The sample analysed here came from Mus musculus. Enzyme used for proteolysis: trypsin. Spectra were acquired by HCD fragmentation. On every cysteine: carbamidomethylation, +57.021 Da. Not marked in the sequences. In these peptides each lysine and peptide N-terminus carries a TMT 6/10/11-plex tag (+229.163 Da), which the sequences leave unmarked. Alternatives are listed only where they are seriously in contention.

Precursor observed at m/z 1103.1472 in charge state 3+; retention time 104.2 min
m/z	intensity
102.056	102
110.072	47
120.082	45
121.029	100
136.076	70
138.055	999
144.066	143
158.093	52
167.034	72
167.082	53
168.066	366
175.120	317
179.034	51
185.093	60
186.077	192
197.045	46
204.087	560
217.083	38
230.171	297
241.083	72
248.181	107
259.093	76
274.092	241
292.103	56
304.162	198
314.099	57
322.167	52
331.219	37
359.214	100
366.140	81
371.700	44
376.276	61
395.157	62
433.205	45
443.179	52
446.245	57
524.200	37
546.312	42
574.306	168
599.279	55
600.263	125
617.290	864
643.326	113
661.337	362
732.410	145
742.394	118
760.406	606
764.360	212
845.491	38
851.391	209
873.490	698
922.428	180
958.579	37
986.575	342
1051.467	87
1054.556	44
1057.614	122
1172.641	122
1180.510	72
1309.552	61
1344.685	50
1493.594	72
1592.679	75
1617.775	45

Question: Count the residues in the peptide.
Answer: Length: 28 residues.

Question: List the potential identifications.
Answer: ESQSVLIADGDGSEVS[+79.9663]DEEEASFPSEER - 0.98

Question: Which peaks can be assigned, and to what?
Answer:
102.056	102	imm E
110.072	47	?
120.082	45	imm F
121.029	100	?
136.076	70	?
138.055	999	?
144.066	143	?
158.093	52	y(1)-NH3
167.034	72	?
167.082	53	internal PS-H2O
168.066	366	?
175.120	317	y(1)
179.034	51	?
185.093	60	internal PS
186.077	192	?
197.045	46	?
204.087	560	?
217.083	38	internal SE
230.171	297	intact tag
241.083	72	internal EE-H2O
248.181	107	?
259.093	76	internal EE
274.092	241	?
292.103	56	?
304.162	198	y(2)
314.099	57	?
322.167	52	?
331.219	37	a(1)
359.214	100	b(1)
366.140	81	?
371.700	44	?
376.276	61	?
395.157	62	?
433.205	45	y(3)
443.179	52	internal PSEE
446.245	57	b(2)
524.200	37	?
546.312	42	a(3)
574.306	168	b(3)
599.279	55	y(5)-H2O
600.263	125	y(5)-NH3
617.290	864	y(5)
643.326	113	b(4)-H2O
661.337	362	b(4)
732.410	145	a(5)
742.394	118	b(5)-H2O
760.406	606	b(5)
764.360	212	y(6)
845.491	38	a(6)
851.391	209	y(7)
873.490	698	b(6)
922.428	180	y(8)
958.579	37	a(7)
986.575	342	b(7)
1051.467	87	y(9)
1054.556	44	?
1057.614	122	b(8)
1172.641	122	b(9)
1180.510	72	y(10)
1309.552	61	y(11)
1344.685	50	b(11)
1493.594	72	y(13)-H3PO4
1592.679	75	y(14)-H3PO4
1617.775	45	b(14)

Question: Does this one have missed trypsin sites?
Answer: No.